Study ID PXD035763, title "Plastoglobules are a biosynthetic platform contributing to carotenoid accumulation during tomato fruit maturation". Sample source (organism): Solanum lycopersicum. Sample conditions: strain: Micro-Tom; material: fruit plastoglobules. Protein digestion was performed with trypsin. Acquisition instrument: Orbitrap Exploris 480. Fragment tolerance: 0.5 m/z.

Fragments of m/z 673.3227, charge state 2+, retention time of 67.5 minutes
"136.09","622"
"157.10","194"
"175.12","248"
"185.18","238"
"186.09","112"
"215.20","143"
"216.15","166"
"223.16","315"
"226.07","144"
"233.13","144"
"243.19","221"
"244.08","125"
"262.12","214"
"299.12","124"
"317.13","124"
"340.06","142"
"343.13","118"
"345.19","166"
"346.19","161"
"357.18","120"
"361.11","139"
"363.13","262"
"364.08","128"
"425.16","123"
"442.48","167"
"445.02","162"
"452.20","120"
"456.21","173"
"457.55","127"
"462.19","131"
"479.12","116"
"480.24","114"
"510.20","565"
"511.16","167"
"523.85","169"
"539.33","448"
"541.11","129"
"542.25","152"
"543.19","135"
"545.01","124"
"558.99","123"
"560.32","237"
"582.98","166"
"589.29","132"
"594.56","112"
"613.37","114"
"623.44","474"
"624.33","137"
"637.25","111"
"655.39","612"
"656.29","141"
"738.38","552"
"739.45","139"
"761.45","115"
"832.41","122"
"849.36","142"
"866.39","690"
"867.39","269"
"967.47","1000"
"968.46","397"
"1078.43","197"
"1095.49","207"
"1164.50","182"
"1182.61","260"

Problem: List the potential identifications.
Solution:
1. YSQTQDLFTSR - high, 99%

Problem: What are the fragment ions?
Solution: 157.10 y1-H2O; 175.12 y1; 223.16 a2; 233.13 b2-H2O; 262.12 y2; 345.19 y3-H2O; 361.11 b3-H2O; 363.13 y3; 452.20 a4; 462.19 b4-H2O; 480.24 b4; 510.20 y4; 511.16 y4 M+1; 539.33 y9-H2O^2; 623.44 y5; 624.33 y5 M+1; 738.38 y6; 739.45 y6 M+1; 849.36 y7-NH3; 866.39 y7; 867.39 y7 M+1; 967.47 y8; 968.46 y8 M+1; 1095.49 y9; 1164.50 y10-H2O; 1182.61 y10